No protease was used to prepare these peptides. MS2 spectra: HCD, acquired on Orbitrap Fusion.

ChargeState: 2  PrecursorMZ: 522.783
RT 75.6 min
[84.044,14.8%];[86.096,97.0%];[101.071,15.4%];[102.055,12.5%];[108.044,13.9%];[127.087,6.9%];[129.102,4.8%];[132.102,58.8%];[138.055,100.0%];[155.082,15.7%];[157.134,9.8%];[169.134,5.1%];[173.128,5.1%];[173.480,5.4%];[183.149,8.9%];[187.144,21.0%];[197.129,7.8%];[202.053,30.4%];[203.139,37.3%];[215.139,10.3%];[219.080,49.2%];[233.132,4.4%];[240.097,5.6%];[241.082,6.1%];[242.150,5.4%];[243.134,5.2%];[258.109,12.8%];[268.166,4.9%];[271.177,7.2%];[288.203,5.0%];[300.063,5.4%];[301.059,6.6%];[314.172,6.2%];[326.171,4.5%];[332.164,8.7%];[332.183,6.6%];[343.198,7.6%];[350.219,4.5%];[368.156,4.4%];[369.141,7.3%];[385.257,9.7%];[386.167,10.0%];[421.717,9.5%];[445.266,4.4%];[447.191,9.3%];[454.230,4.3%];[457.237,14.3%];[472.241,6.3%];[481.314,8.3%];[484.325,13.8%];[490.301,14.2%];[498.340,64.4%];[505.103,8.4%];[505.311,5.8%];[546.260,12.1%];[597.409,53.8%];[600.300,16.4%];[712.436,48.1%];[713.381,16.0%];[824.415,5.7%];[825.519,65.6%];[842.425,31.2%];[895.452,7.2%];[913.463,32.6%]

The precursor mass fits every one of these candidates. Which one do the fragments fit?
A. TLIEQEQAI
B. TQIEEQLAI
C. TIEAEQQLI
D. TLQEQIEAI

Answer: D

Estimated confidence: firm, 99%
What each peak is: 84.044 [E-H2O immonium] | 86.096 [L/I immonium] | 101.071 [Q immonium] | 102.055 [E immonium] | 132.102 [y1] | 187.144 [a2] | 197.129 [b2-H2O] | 203.139 [y2] | 215.139 [b2] | 314.172 [y3-H2O] | 326.171 [b3-NH3] | 332.183 [y3] | 343.198 [b3] | 368.156 [internal-QEQ-H2O] | 386.167 [internal-QEQ] | 445.266 [y4] | 454.230 [b4-H2O] | 472.241 [b4] | 600.300 [b5] | 713.381 [b6] | 824.415 [b7-H2O] | 842.425 [b7] | 895.452 [b8-H2O] | 913.463 [b8]